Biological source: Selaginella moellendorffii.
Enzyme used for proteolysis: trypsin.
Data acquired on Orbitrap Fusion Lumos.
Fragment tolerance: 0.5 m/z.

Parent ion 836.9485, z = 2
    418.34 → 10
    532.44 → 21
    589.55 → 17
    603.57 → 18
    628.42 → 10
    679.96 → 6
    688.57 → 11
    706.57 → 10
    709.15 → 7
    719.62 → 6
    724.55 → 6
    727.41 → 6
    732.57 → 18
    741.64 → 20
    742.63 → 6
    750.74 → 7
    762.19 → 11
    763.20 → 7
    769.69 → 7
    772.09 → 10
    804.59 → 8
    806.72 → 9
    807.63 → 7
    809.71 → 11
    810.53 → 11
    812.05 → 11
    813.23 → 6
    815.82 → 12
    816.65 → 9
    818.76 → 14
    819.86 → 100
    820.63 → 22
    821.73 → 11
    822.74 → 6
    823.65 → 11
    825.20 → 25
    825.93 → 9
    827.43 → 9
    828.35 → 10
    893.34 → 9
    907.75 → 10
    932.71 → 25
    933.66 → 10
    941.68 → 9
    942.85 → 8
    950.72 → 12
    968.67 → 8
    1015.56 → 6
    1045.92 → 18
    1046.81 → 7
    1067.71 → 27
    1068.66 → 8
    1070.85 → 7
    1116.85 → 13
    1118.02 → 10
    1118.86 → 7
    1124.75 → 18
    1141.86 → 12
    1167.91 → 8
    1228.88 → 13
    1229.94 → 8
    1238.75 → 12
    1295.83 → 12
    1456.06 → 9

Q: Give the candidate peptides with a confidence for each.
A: AGWELALVTEASNLAK
Estimated confidence: 99%

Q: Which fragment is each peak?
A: 532.44 -> y5 | 603.57 -> y6 | 628.42 -> b6 | 724.55 -> b7-NH3 | 732.57 -> y7 | 741.64 -> b7 | 742.63 -> b7 13C | 828.35 -> precursor-H2O 2+ | 932.71 -> y9 | 933.66 -> y9 13C | 941.68 -> b9 | 1045.92 -> y10 | 1046.81 -> y10 13C | 1070.85 -> b10 | 1116.85 -> y11 | 1118.02 -> y11 13C | 1141.86 -> b11 | 1228.88 -> b12 | 1229.94 -> y12 | 1456.06 -> b14